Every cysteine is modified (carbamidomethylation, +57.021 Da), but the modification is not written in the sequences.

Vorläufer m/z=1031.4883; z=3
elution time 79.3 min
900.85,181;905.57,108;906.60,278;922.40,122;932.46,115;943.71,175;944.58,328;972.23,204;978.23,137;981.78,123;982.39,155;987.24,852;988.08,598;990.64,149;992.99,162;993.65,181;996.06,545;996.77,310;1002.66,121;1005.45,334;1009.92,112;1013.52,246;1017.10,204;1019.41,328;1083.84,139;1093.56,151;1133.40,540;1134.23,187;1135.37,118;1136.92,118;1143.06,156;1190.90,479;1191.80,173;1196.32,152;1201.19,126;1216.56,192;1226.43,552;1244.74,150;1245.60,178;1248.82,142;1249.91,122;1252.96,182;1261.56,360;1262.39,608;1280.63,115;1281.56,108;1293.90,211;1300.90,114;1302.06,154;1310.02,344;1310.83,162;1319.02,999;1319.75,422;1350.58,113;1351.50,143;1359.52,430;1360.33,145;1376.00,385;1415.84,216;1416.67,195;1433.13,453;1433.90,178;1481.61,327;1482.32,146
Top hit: MPDLNAADVEAAMRMVEGTARSMGIVIED
Estimated confidence: confident
PTMs: none
Precursor error: -0.5 ppm
Matched intensity: 31%
Bond coverage: 11 of 28
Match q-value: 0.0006
Source protein: Large ribosomal subunit protein uL11 (rplK, Q06796)
Residues: 113-141
Matched peaks:
ion	m/z
y25++	1319.02
y23++	1226.43
y21++	1133.40
y22++	1190.90
y27++	1433.13
b26++	1359.52
y24++	1261.56
y9+ or y19++	1019.41
y28++	1481.61
b27++	1415.84
y12+	1248.82
y20++	1083.84
y12+ iso1	1249.91

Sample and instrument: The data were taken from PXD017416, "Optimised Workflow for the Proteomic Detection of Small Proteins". The sample was taken from Bacillus subtilis subsp. subtilis str. 168. The sample: strain: 168 trp+; material: cells (intracellular proteins); extract: Lys-C digest; method: LTQ Orbitrap Elite, CID. Ions fragmented via CID. Fragment m/z values are accurate only to about 0.5.